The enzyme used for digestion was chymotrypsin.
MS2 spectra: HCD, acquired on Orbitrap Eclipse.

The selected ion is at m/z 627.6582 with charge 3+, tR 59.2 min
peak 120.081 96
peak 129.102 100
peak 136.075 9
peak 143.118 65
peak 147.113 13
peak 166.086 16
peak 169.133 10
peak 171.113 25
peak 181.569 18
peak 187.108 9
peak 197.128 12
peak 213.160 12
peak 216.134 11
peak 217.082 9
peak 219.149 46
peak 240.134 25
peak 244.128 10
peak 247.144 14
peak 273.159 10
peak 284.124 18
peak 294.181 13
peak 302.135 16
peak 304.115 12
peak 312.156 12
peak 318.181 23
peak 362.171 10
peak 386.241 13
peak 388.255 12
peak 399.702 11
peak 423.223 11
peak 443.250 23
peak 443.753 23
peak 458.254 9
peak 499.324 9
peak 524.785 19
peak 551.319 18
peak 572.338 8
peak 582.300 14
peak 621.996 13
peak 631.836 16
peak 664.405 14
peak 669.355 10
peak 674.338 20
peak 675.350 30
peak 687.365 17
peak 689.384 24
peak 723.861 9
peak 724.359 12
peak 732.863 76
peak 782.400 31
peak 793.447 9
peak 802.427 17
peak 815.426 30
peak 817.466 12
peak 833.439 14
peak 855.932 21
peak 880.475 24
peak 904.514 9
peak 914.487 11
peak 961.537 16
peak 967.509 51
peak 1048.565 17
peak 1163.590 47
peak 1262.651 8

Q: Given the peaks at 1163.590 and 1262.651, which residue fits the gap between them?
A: The observed gap, 99.061, agrees with the residue mass of valine (V), 99.068.

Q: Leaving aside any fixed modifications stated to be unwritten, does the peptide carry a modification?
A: The answer is no.

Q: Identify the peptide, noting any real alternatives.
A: GIFVDSVDSGSKATEAGLK
Certainty: firm, 99%

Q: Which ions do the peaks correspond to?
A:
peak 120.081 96 F immonium
peak 129.102 100 y1-18
peak 136.075 9 ?
peak 143.118 65 a2
peak 147.113 13 y1
peak 166.086 16 ?
peak 169.133 10 ?
peak 171.113 25 b2
peak 181.569 18 ?
peak 187.108 9 internal SV
peak 197.128 12 ?
peak 213.160 12 ?
peak 216.134 11 internal SK
peak 217.082 9 ?
peak 219.149 46 internal FV-28
peak 240.134 25 ?
peak 244.128 10 ?
peak 247.144 14 internal FV
peak 273.159 10 ?
peak 284.124 18 internal VDS-18
peak 294.181 13 ?
peak 302.135 16 internal VDS
peak 304.115 12 ?
peak 312.156 12 ?
peak 318.181 23 b3
peak 362.171 10 internal FVD
peak 386.241 13 ?
peak 388.255 12 y4
peak 399.702 11 ?
peak 423.223 11 ?
peak 443.250 23 ?
peak 443.753 23 y9-18(2+)
peak 458.254 9 ?
peak 499.324 9 ?
peak 524.785 19 y11(2+)
peak 551.319 18 ?
peak 572.338 8 ?
peak 582.300 14 y12(2+)
peak 621.996 13 ?
peak 631.836 16 y13(2+)
peak 664.405 14 ?
peak 669.355 10 ?
peak 674.338 20 ?
peak 675.350 30 y14(2+)
peak 687.365 17 ?
peak 689.384 24 y7
peak 723.861 9 y15-18(2+)
peak 724.359 12 y15-18(2+) M+1
peak 732.863 76 y15(2+)
peak 782.400 31 y16(2+)
peak 793.447 9 ?
peak 802.427 17 ?
peak 815.426 30 ?
peak 817.466 12 ?
peak 833.439 14 ?
peak 855.932 21 y17(2+)
peak 880.475 24 ?
peak 904.514 9 y9
peak 914.487 11 ?
peak 961.537 16 y10
peak 967.509 51 ?
peak 1048.565 17 y11
peak 1163.590 47 y12
peak 1262.651 8 y13

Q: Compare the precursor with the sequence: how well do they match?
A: Taking 627.6582 as the calculated m/z, the error equals 0.0 ppm.

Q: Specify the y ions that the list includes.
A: y1, y4, y7, y9, y10, y11, y12, y13, y14, y15, y16 and y17.

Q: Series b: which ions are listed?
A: b2 and b3.